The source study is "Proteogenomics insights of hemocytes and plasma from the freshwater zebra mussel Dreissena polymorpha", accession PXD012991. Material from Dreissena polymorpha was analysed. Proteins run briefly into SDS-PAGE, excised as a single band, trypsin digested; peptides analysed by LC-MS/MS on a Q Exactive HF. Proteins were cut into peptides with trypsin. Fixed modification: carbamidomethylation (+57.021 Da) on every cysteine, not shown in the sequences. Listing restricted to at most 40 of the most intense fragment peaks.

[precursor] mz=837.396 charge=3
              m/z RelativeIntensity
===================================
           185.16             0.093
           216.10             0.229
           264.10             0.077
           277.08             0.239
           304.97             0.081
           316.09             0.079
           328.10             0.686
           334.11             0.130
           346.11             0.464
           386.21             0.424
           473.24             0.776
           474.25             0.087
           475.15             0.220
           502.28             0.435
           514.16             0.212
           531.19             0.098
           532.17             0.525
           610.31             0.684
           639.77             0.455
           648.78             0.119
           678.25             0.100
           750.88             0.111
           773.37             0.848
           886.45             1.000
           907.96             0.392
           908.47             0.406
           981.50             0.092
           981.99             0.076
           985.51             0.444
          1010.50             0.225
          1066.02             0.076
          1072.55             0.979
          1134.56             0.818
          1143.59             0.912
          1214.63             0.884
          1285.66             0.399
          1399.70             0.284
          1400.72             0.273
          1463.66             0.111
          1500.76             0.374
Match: QSM[Oxidation]EGFGGSLTNAAASVIYHSPNR
How sure: 0.99
Mods: oxidation on M3
Molecular formula: C106H164N32O37S
Theoretical neutral mass: 2509.1656 Da
Bonds covered: 15 of 23
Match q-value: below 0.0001
Fragment assignments: y(3) +PNR = 386.21, y(4) +S = 473.24, y(5) +H = 610.31, y(6) +Y = 773.37, y(7) +I = 886.45, y(8) +V = 985.51, y(9) +S = 1072.55, y(10) +A = 1143.59, y(11) +A = 1214.63, y(12) +A = 1285.66, y(13) +N = 1399.70, y(14) +T = 1500.76, y(14)(2+) = 750.88, y(18)(2+) = 907.96, y(19)(2+) +F = 981.50, b(2) +QS = 216.10, y(21)-NH3(2+) = 1066.02, b(3)-NH3 = 346.11, b(4)-NH3 = 475.15, b(5)-H2O = 531.19, b(5)-NH3 = 532.17, b(6)-H2O = 678.25, int. M[Oxidation]E = 277.08, int. M[Oxidation]EG-H2O = 316.09, int. M[Oxidation]EG = 334.11